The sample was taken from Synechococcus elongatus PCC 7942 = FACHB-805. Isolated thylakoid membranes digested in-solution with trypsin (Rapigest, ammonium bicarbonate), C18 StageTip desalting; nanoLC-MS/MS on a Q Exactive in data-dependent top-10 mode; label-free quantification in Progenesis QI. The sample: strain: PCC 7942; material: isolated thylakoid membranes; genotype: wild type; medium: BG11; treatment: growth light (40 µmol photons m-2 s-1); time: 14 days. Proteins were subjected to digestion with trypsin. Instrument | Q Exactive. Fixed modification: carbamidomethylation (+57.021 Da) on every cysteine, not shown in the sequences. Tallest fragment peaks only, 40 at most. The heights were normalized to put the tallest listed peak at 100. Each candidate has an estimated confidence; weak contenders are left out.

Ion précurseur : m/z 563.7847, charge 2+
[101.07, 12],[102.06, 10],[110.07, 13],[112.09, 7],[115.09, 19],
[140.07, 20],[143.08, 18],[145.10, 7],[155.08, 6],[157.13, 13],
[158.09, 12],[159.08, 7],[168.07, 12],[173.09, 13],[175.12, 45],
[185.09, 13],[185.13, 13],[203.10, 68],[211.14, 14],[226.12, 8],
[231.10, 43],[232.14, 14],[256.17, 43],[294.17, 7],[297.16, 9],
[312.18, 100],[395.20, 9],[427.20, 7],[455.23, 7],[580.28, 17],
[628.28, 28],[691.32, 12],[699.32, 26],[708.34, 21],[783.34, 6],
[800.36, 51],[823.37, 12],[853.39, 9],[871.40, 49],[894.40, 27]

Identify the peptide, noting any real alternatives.
AAIATASNDHR, 0.99

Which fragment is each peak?
  312.18 y2
  800.36 y7
  871.40 y8
  175.12 y1
  256.17 b3
  628.28 y5
  699.32 y6
  115.09 a2
  143.08 b2
  157.13 internal AI-CO
  185.13 internal AI
  110.07 immonium H
  173.09 internal AT
  158.09 y1-NH3
  853.39 y8-H2O
  112.09 immonium R-NH3
  145.10 internal AT-CO
  427.20 y3
  159.08 internal AS
  294.17 y2-H2O
  155.08 internal AT-H2O
  783.34 y7-NH3
Apparently also in the isolation window: TEADQGQYGR (2+), giving b2 231.10, y2 232.14, y3 395.20, y5 580.28, y6 708.34, y7 823.37, y8 894.40